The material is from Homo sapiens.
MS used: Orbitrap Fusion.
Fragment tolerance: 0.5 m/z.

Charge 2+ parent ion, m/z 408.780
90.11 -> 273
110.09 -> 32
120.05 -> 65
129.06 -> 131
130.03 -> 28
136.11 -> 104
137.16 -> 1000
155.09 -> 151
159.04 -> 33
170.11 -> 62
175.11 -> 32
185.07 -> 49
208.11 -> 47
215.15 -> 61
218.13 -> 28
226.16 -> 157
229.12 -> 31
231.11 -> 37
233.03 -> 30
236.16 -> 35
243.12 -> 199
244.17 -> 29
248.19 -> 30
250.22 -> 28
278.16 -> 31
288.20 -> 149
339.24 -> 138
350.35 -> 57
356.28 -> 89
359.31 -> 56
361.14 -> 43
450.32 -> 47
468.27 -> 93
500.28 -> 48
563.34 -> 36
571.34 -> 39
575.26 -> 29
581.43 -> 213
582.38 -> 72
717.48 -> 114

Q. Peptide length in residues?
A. Its length is 7 residues.

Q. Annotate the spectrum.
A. y1 155.09, y2 226.16, y3 339.24, y4 468.27, y5 581.43, y6 717.48, y6(2+) 359.31, b2 236.16, y1-18 137.16, b2-18 218.13, y5 13C 582.38

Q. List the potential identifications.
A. VK[Label:13C(6)15N(2)]LELAK[Label:13C(6)15N(2)]
Confidence: almost certain, 99%

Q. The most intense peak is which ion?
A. The ion observed at m/z 137.16 is y1-18. It represents the last residue (K), charge 1+ after loss of water.

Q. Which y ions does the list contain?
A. y1, y2, y3, y4, y5 and y6.

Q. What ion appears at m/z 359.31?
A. m/z 359.31 is due to y6(2+), that is, the last 6 residues (KLELAK), charge 2+.